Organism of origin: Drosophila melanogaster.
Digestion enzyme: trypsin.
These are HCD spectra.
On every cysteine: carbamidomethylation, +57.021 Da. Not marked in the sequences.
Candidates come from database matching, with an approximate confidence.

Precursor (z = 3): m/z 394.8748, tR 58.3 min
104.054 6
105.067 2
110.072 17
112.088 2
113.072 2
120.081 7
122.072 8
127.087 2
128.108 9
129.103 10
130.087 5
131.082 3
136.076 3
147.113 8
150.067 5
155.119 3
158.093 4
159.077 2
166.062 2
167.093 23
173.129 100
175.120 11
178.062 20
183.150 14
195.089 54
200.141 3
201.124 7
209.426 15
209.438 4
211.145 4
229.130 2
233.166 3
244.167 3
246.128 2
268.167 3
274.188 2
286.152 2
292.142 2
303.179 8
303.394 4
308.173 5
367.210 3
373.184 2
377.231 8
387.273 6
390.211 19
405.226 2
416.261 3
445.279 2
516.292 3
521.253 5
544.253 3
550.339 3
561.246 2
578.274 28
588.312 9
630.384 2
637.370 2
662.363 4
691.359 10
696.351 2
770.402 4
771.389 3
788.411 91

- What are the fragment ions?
  175.120: y1 +R
303.179: y3 +GA
390.211: y4 +S
521.253: y5 +M
578.274: y6 +G
691.359: y7 +I
788.411: y8 +P
201.124: b2 +SI
662.363: b7
158.093: y1-NH3
229.130: y2-NH3
286.152: y3-NH3
373.184: y4-NH3
561.246: y6-NH3
770.402: y8-H2O
771.389: y8-NH3
173.129: a2
167.093: internal-GH-CO
183.150: internal-PI-CO
195.089: internal-GH
211.145: internal-PI
268.167: internal-PIG
292.142: internal-GHP
308.173: internal-IGH
405.226: internal-IGHP
104.054: Imm-M
110.072: Imm-H
112.088: Imm-R-NH3

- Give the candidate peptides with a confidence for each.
  SIGHPIGMSGAR (99%)

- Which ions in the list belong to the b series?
  b2 and b7.